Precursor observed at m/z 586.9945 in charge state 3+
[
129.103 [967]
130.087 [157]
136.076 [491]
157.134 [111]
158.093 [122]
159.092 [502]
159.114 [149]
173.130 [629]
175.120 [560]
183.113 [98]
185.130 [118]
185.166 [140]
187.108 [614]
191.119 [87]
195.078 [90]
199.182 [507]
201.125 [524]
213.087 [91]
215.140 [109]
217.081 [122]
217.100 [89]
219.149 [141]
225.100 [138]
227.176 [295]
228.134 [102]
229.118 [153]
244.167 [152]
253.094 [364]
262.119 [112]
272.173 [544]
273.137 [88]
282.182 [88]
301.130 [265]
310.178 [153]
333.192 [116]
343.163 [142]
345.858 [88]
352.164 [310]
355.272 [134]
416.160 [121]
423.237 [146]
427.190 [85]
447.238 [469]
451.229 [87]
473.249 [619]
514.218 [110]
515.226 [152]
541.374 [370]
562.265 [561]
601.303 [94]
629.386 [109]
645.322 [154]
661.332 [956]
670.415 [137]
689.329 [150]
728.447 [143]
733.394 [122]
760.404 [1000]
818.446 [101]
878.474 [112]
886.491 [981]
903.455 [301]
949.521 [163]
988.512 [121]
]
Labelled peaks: 310.178 y2 | 447.238 y3 | 562.265 y4 | 661.332 y5 | 760.404 y6 | 988.512 y8 | 355.272 b3 | 541.374 b5 | 670.415 b6 | 886.491 b8 | 129.103 y1-H2O | 130.087 y1-NH3 | 352.164 internal VDH | 416.160 internal DHY | 451.229 internal VVDH | 515.226 internal VDHY | 136.076 imm Y
Call: KLISVETDIVVDHYK
Chance of being right: 99%
Not ruled out: none
Precursor error: +3.0 ppm
Intensity explained: 42%
Source protein: Heat shock protein 75 kDa, mitochondrial (TRAP1, Q12931)
Position in protein: 546-560
Protein's organism: Homo sapiens
Observed mass: 1757.962 Da
Residues whose order the peaks leave open: K1-I3, S4-V5, Y14-K15

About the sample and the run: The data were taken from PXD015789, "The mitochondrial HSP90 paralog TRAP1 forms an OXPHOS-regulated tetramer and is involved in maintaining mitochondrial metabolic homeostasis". Species sampled: Homo sapiens. The sample: strain: HEK293T; material: mitochondrial lysate pull-down; treatment: bait: TRAP1 E115A/R402A (low ATPase). Protein digestion was performed with trypsin. Spectra were recorded on Q Exactive using HCD fragmentation.